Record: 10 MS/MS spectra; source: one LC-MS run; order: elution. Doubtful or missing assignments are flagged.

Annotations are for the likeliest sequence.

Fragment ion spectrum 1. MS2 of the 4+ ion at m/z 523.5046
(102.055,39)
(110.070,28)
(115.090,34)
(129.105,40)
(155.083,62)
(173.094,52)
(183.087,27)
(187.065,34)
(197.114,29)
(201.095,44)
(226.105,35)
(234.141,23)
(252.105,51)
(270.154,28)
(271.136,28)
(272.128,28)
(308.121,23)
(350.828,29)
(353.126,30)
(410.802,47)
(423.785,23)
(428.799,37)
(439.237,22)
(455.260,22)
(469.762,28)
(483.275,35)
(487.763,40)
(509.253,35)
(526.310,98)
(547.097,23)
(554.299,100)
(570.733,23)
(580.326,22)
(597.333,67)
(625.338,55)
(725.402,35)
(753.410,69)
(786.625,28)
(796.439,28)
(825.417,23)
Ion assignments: 483.275 b(5), 554.299 b(6), 625.338 b(7), 753.410 b(8), 439.237 b(10)-H2O(2+), 526.310 a(6), 725.402 a(8), 102.055 Imm-E, 110.070 Imm-H
Top hit: RPGTAAAQAAEAAQNVHNQEG
Confidence in the match: possible
Competing matches: none

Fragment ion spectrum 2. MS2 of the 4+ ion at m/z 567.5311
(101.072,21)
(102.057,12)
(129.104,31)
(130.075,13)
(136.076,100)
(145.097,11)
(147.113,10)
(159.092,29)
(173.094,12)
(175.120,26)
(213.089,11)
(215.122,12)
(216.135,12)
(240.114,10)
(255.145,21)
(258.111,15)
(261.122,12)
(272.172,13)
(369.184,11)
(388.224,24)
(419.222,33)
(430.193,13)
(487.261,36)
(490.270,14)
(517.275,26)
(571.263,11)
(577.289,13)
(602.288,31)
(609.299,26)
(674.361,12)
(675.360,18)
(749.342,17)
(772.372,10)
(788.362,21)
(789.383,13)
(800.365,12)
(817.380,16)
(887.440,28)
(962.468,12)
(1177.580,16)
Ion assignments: 147.113 y(1), 419.222 y(5), 490.270 y(6), 577.289 y(7), 749.342 y(9), 216.135 b(2), 772.372 b(7), 1177.580 b(10), 129.104 y(1)-H2O, 173.094 y(4)-NH3(2+), 136.076 Imm-Y
Top hit: SKDPEKSELYIVEGDSAGGSAK
Confidence in the match: probable
Competing matches: none
Precursor mass error: -0.5 ppm
Bond coverage: 8 of 21
Stretches of unproven order: S1-K2, D3-S7, E8-Y10, I11-E13, G14-D15, G18-A21

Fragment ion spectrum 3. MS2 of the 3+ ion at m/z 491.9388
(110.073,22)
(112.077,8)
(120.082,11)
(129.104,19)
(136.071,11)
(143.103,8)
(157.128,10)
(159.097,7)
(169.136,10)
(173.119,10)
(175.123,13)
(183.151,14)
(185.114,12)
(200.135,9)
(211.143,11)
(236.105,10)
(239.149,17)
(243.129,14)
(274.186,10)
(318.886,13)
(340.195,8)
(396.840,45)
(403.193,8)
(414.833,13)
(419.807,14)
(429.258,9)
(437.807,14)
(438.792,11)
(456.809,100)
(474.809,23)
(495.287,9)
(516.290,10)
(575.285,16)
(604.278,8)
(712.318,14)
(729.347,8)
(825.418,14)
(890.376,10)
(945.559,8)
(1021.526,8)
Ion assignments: 575.285 y(6), 825.418 y(8), 1021.526 y(10), 211.143 b(2), 129.104 y(1)-H2O, 183.151 a(2), 110.073 Imm-H
Top hit: LPLEPVIHGGGQEK
Confidence in the match: probable
Competing matches: none
Precursor mass error: -2.8 ppm
Bond coverage: 4 of 13
Stretches of unproven order: L1-P2, L3-E4, P5-V6, I7-H8, G9-K14

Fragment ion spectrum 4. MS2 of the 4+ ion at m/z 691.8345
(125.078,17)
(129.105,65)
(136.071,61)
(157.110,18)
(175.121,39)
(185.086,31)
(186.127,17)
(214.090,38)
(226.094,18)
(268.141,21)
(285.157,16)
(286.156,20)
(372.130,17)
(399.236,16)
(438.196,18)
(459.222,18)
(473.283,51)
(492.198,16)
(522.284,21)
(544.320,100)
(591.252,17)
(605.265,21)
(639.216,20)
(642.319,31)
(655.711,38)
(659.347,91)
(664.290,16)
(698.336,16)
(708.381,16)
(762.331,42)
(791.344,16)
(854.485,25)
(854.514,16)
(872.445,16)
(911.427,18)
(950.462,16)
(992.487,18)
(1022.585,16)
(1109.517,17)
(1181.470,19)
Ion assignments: 175.121 y(1), 473.283 y(4), 544.320 y(5), 659.347 y(6), 872.445 y(8), 762.331 b(7), 157.110 y(1)-H2O, 286.156 y(2)-NH3, 399.236 y(3)-NH3, 642.319 y(6)-NH3
Top hit: KADM(ox)QTAPWKQAYENNNVDAGIQR
Confidence in the match: probable
Competing matches: none
Precursor mass error: +2.0 ppm
Bond coverage: 6 of 23
Stretches of unproven order: K1-A7, P8-N16, N17-V18, G21-Q23

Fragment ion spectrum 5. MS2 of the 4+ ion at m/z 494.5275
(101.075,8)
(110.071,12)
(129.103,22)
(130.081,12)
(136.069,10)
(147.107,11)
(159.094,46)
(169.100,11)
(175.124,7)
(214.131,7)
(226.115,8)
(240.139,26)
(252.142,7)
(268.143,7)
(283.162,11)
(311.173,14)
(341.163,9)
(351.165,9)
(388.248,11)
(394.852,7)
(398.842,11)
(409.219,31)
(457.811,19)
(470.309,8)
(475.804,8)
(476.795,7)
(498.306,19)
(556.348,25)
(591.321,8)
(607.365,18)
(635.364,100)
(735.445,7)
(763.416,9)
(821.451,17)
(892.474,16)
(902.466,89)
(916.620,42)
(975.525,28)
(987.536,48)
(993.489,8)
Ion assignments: 388.248 y(4), 556.348 y(6), 498.306 b(4), 635.364 b(5), 821.451 b(6), 892.474 b(7), 129.103 y(1)-H2O, 975.525 b(8)-H2O, 470.309 a(4), 311.173 internal PAAA, 110.071 Imm-H, 159.094 Imm-W
Top hit: IRVEHWATALNQPAAAVK
Confidence in the match: probable
Competing matches: none
Precursor mass error: +0.5 ppm
Bond coverage: 6 of 17
Stretches of unproven order: I1-E4, T8-Q12, P13-A14, A15-K18

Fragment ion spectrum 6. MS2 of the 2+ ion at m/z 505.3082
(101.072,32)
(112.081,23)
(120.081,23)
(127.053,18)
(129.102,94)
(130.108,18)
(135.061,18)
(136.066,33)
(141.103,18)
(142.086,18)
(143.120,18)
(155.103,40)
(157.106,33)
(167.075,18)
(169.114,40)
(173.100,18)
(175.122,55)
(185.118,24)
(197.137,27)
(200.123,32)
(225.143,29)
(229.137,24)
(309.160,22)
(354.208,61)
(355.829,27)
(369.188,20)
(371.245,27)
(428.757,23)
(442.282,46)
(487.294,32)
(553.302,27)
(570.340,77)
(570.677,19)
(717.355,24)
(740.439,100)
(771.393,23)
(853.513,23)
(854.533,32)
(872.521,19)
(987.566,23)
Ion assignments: 175.122 y(1), 371.245 y(3), 442.282 y(4), 570.340 y(5), 740.439 y(7), 853.513 y(8), 354.208 y(3)-NH3, 553.302 y(5)-NH3, 129.102 a(2), 101.072 Imm-Q
Top hit: GVLGLQAPVR
Confidence in the match: confident
Competing matches: none
Precursor mass error: -6.1 ppm
Bond coverage: 6 of 9
Stretches of unproven order: G1-V2, G4-L5, P8-V9

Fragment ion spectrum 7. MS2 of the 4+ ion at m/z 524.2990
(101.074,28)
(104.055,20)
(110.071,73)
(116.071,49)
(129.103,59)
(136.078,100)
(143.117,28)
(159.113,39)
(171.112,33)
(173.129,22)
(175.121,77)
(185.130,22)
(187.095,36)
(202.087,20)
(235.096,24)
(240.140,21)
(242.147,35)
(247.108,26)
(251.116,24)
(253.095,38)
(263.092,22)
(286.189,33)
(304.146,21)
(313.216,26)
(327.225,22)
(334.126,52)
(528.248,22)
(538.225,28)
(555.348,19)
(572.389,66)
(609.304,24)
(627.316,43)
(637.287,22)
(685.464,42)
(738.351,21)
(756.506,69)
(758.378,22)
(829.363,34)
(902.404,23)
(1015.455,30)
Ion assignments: 175.121 y(1), 572.389 y(5), 685.464 y(6), 756.506 y(7), 171.112 b(2), 286.189 y(2)-NH3, 143.117 a(2), 242.147 internal ALG, 110.071 Imm-H, 136.078 Imm-Y
Top hit: LGTVVHDADYGPIALGLVKR
Confidence in the match: probable
Competing matches: none
Precursor mass error: +1.7 ppm
Bond coverage: 5 of 19
Stretches of unproven order: L1-G2, T3-I13, G16-K19

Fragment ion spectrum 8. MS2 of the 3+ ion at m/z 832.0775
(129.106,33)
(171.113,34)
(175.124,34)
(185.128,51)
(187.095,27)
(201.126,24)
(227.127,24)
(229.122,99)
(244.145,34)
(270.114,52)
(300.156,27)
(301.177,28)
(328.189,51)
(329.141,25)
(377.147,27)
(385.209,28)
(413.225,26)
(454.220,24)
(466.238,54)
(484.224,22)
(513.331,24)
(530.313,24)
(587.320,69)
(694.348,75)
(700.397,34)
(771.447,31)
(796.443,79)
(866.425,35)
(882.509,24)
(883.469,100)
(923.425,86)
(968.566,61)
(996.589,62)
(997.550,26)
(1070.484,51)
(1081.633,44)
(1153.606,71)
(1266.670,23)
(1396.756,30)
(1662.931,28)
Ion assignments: 466.238 y(4), 694.348 y(6), 923.425 y(9), 1070.484 y(10), 185.128 b(2), 796.443 b(8), 883.469 b(9), 866.425 b(9)-NH3, 300.156 internal LGE, 377.147 internal FGGD
Top hit: IATARPADSILGEEFGGDVEFSGR
Confidence in the match: probable
Competing matches: none
Precursor mass error: -1.2 ppm
Bond coverage: 7 of 23
Stretches of unproven order: I1-A2, T3-D8, I10-E14, G16-D18, V19-E20, F21-R24

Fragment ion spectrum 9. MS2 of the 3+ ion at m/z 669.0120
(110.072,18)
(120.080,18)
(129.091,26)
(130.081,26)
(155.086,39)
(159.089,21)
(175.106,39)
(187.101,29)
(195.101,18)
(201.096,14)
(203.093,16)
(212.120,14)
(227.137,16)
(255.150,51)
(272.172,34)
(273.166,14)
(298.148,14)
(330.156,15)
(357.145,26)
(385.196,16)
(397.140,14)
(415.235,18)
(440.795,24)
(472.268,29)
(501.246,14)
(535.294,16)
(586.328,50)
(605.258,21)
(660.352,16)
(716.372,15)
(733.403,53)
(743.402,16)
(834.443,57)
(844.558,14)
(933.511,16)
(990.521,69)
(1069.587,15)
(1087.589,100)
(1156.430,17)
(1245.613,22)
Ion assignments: 272.172 y(2), 586.328 y(5), 733.403 y(6), 834.443 y(7), 933.511 y(8), 990.521 y(9), 1087.589 y(10), 255.150 y(2)-NH3, 716.372 y(6)-NH3, 1069.587 y(10)-H2O, 535.294 y(10)-H2O(2+), 175.106 a(2), 120.080 Imm-F
Top hit: TTSDAEVTLPGVTFNSLPR
Confidence in the match: probable
Competing matches: none
Precursor mass error: -1.1 ppm
Bond coverage: 7 of 18
Stretches of unproven order: T1-L9, N15-L17, P18-R19

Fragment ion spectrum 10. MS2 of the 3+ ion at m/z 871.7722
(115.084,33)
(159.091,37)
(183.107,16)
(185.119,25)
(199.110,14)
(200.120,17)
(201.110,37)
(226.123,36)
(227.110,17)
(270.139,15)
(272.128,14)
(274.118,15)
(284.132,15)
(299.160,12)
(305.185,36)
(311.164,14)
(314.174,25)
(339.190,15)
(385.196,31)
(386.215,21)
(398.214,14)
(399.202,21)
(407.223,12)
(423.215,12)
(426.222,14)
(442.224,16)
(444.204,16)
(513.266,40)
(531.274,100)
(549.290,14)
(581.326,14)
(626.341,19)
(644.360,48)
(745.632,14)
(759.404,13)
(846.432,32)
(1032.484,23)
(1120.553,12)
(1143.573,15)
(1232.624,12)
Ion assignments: 305.185 y(3), 531.274 y(5), 644.360 y(6), 846.432 y(8), 1032.484 y(9), 1232.624 y(11), 314.174 b(3), 513.266 b(5), 626.341 b(6), 274.118 internal SW, 159.091 Imm-W
Top hit: LAEAQLGGTDISPQLSWSDLPEGTK
Confidence in the match: probable
Competing matches: none
Precursor mass error: -0.8 ppm
Bond coverage: 9 of 24
Stretches of unproven order: L1-E3, A4-Q5, G7-Q14, L15-S16, S18-D19, P21-E22, G23-K25

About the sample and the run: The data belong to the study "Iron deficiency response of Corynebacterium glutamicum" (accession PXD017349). Sample from Corynebacterium glutamicum ATCC 13032. The study examines how the soil bacterium Corynebacterium glutamicum adjusts its proteome to iron limitation during growth in glucose minimal medium. Wild-type cells were grown with regular (36 µM) or low (1 µM) iron in biological triplicates, with technical replicates, and harvested in late exponential phase. They were analysed by shotgun nanoLC-MS/MS and SWATH-MS quantification. Cells disrupted by bead beating; soluble proteins digested in solution with trypsin; ultrafiltered through a 10 kDa filter; nanoLC-MS/MS shotgun (DDA) and SWATH-MS on a TripleTOF 6600. Sample conditions: strain: ATCC 13032; genotype: wild type; material: cells; medium: glucose minimal medium; time: late exponential phase; treatment: regular iron; dose: 36 µM iron. Digestion enzyme: trypsin. MS used: TripleTOF 6600.